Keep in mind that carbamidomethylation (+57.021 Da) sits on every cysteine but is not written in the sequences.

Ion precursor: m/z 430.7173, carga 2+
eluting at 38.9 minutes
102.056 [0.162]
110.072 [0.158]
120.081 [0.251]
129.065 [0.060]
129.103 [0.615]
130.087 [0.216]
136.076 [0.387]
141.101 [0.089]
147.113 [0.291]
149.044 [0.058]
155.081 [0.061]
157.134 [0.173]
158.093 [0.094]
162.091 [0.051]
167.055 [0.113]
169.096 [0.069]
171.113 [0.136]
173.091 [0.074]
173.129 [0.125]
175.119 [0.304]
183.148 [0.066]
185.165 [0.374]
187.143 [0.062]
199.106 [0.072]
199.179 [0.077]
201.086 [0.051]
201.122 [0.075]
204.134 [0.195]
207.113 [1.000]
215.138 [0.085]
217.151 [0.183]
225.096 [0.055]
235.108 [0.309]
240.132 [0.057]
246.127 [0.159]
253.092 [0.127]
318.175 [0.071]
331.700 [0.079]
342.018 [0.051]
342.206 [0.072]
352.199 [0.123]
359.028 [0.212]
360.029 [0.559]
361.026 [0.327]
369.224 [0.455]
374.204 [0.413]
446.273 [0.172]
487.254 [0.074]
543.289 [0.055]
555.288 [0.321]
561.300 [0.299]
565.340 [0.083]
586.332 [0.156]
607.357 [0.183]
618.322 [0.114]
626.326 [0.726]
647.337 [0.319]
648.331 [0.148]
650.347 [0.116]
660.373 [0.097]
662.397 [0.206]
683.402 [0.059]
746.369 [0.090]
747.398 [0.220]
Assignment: SFAGEPPR
P(correct): 0.99
PTMs: none | Elemental formula: C38H57N11O12 | Calculated monoisotopic mass: 859.4188 Da | Share of listed intensity explained: 31% | Protein's organism: Homo sapiens | Order not fixed by the main ion series: S1-F2, G4-E5
Peaks accounted for: 175.119 -> y1 +R; 369.224 -> y3 +PP; 555.288 -> y5 +GE; 626.326 -> y6 +A; 235.108 -> b2 +SF; 158.093 -> y1-NH3; 352.199 -> y3-NH3; 207.113 -> a2; 102.056 -> E immonium; 120.081 -> F immonium

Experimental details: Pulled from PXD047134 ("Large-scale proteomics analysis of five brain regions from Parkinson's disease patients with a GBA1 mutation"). Taxon: Homo sapiens. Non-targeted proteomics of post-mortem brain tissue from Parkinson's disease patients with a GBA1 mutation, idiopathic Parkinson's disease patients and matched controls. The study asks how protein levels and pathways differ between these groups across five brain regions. Tissue lysed in 5% SDS, S-Trap digestion with trypsin, nanoUPLC C18 (T3 HSS) 150 min gradient, Q Exactive HFX, data-dependent acquisition Top20. Sample details: material: brain tissue; clinical group: idiopathic Parkinson's disease. Protein cleavage by trypsin. Fragmentation mode: HCD.